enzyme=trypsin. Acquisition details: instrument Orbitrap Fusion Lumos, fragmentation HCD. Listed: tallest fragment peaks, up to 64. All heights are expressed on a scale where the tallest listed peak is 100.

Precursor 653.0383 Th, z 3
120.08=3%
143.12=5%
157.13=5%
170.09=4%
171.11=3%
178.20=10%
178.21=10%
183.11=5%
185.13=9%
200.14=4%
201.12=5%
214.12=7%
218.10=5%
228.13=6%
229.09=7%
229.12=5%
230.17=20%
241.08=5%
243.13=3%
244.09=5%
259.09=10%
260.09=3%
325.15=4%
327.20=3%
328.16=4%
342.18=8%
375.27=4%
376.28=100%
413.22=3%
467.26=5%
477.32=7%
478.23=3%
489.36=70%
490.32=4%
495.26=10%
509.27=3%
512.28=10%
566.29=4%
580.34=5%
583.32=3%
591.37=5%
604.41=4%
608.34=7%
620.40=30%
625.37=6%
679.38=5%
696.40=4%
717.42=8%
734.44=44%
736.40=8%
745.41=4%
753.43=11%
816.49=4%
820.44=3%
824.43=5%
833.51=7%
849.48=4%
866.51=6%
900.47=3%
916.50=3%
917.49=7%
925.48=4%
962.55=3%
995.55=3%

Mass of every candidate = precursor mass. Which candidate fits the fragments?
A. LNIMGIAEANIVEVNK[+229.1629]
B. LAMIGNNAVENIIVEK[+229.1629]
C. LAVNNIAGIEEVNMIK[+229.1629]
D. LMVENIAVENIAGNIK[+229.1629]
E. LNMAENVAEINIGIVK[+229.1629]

It's C: LAVNNIAGIEEVNMIK[+229.1629]. The b and y ions that match come to 3 for A, 2 for B, 13 for C, 2 for D and 2 for E.

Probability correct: 0.99
Fragment annotation:
143.12: int AV-CO
157.13: a2
171.11: int AV
185.13: b2
200.14: int NI-CO
201.12: int EV-CO
214.12: int VN
228.13: int NI
229.09: int NN
229.12: int EV
230.17: intact tag
241.08: int EE-H2O
243.13: int IE
259.09: int EE
328.16: int VNN
342.18: int NNI
376.28: y1
413.22: int NNIA
489.36: y2
495.26: b5-NH3
512.28: b5
608.34: b6-NH3
620.40: y3
625.37: b6
679.38: b7-NH3
696.40: b7
717.42: y4-NH3
734.44: y4
736.40: b8-NH3
753.43: b8
816.49: y5-NH3
833.51: y5
849.48: b9-NH3
866.51: b9
962.55: y6
995.55: b10